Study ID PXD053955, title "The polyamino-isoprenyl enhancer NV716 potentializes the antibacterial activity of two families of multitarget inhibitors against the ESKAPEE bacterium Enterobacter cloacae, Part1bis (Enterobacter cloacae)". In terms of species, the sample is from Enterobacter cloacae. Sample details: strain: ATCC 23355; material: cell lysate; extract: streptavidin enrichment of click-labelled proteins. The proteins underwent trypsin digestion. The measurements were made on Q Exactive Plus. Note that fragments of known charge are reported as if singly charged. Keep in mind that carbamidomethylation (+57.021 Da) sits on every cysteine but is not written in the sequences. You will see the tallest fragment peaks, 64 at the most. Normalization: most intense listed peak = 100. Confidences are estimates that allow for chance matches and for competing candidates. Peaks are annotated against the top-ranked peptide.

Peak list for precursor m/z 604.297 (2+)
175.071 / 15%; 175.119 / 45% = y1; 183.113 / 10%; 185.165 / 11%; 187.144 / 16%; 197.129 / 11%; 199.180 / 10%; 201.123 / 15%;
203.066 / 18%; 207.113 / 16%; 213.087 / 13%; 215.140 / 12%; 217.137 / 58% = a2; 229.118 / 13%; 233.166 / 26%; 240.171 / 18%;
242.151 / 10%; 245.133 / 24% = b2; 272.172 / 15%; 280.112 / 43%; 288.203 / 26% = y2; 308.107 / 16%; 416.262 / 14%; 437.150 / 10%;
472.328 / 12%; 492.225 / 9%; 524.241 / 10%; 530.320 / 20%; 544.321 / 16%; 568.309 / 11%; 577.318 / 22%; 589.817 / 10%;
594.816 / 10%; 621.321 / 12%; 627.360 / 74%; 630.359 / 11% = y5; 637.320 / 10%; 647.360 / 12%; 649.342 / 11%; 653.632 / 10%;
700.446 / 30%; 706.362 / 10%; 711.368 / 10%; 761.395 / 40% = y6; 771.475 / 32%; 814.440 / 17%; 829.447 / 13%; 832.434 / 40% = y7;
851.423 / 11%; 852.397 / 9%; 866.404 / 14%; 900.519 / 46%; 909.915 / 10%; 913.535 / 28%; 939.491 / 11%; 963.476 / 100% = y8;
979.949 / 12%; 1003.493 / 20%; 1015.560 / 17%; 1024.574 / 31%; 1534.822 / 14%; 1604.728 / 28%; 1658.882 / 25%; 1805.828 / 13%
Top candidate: MIMAMVQDIR (fairly high, 90%)
Theoretical neutral mass: 1206.5923 Da
Explained intensity: 26%